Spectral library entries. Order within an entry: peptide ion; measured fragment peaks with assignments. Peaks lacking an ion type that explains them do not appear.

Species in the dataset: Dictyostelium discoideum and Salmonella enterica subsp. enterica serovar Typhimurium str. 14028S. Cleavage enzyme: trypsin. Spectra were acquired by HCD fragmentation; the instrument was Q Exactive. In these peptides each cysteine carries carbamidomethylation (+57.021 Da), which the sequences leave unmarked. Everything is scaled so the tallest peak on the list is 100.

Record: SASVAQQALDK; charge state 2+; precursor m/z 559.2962
101.071	18	imm. Q
129.102	28	y1-H2O
130.086	14	y1-NH3
131.081	67	a2
147.113	25	y1
159.076	48	b2
159.112	50	int. SV-CO
187.107	30	int. SV
200.102	11	int. AQ
228.097	47	b3-H2O
246.108	28	b3
262.138	19	y2
299.171	14	int. VAQ
327.164	16	b4-H2O
328.162	9	int. AQQ
375.223	13	y3
399.196	9	int. AQQA
446.260	19	y4
574.321	16	y5
685.352	17	y6-NH3
702.377	22	y6
773.414	100	y7
872.487	19	y8
959.512	39	y9
Reliability: 0.99

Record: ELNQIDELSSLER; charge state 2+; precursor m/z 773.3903
101.071	4	imm. Q
102.055	4	a1
175.118	16	y1
215.138	26	a2
225.122	17	b2-H2O
243.108	30	int. NQ
243.133	10	b2
304.160	7	y2
339.165	27	b3-H2O
356.191	21	int. LNQ
357.173	6	b3
417.243	4	y3
467.223	19	b4-H2O
485.233	12	b4
504.276	11	y4
580.307	5	b5-H2O
586.299	5	y10-H2O^2+
591.308	34	y5
704.390	23	y6
815.421	4	y7-H2O
833.432	27	y7
930.450	6	y8-H2O
948.459	100	y8
1061.542	46	y9
1172.576	5	y10-NH3
1189.604	13	y10
1303.645	11	y11
Reliability: 0.99

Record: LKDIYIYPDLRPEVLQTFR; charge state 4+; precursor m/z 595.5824
101.071	3	imm. Q
120.081	22	imm. F
136.075	94	imm. Y
175.118	16	y1
242.185	3	b2
392.180	8	int. DIY
423.233	8	y3
470.297	4	b4
490.937	14	y12^3+
505.266	3	int. DIYI
520.273	7	int. KDIY
551.287	9	y4
605.359	3	a5
629.865	87	y10^2+
633.361	13	b5
687.375	12	y11^2+
735.904	100	y12^2+
746.444	19	b6
817.427	10	y13^2+
989.540	12	y8
Reliability: 0.99

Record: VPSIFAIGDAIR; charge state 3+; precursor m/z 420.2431
120.080	13	imm. F
167.081	7	int. PS-H2O
175.118	27	y1
185.091	4	int. PS
244.091	4	int. GDA
266.149	4	y5^2+
271.176	7	y2-NH3
280.164	14	int. PSI-H2O
284.159	5	b3
288.201	9	y2
298.174	11	int. PSI
359.238	50	y3
397.241	4	b4
445.242	8	int. PSIF
474.265	19	y4
488.283	4	y9^2+
531.286	100	y5
544.308	8	b5
587.350	5	a6
615.344	14	b6
644.368	8	y6
Reliability: 0.99